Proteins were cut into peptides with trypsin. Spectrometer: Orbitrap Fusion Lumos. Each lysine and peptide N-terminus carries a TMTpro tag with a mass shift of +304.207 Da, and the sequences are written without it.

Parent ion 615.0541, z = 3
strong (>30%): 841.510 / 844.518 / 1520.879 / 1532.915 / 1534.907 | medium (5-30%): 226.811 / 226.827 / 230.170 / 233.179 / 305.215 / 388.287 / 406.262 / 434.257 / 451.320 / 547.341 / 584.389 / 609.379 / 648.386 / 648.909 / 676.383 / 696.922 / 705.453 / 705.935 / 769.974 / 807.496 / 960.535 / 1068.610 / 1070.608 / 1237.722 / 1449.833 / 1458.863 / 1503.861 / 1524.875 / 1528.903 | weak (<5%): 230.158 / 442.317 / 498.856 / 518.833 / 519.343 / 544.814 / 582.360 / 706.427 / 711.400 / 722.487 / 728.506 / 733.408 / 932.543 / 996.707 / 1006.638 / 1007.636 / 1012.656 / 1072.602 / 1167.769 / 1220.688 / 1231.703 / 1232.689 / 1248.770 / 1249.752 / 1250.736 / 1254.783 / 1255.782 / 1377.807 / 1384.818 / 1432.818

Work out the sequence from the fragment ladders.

Neutral precursor mass: 1842.140 Da, from m/z 615.0541 at charge 3+.

y ladder, starting at 19.018 for water plus a proton, read from the C-terminus:
y1 451.320: +432.302 = K(+304.21)
y3 996.707: +545.387 = a gap (could be K(+304.21) + L/I, in either order)
y5 1167.769: +171.062 = a gap (could be G + N, in either order)
Last y ion to MH+: 675.38 = an open gap

Beginning at a proton (1.007), read the b ions from the N-terminus:
b1 434.257: +433.250 = E with the terminal +304.21
b2 547.341: +113.084 = L/I
b3 676.383: +129.042 = E
b4 733.408: +57.025 = G
b6 960.535: +227.127 = a gap (could be A + R, or L/I + N, or Q + V, in either order)
Last b -> MH+ - H2O (whole peptide): 864.60 = a gap consistent with K(+304.21) + K(+304.21)

Given the precursor mass, the b ion at 733.408 and the y ion at 996.707 break bonds that are 114.04 apart: N
Given the precursor mass, the b ion at 960.535 and the y ion at 996.707 break bonds that are 113.09 apart: L/I
Given the precursor mass, the b ion at 960.535 and the y ion at 451.320 break bonds that are 432.30 apart: K(+304.21)

The matching sequence is ELEGNLKK, which has a calculated mass of 1842.140 Da. Note that the steps do not separate L from I.

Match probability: 99%
Annotated peaks: y1 at 451.320, y2^2 at 442.317, y3 at 996.707, y3^2 at 498.856, y5 at 1167.769, y5^2 at 584.389, y6^2 at 648.909, y7^2 at 705.453, b1 at 434.257, b2 at 547.341, b3 at 676.383, b4 at 733.408, b6 at 960.535, b7^2 at 696.922, a1 at 406.262, a2 at 519.343, a3 at 648.386, a6 at 932.543, parent-17^3 at 609.379, whole tag at 305.215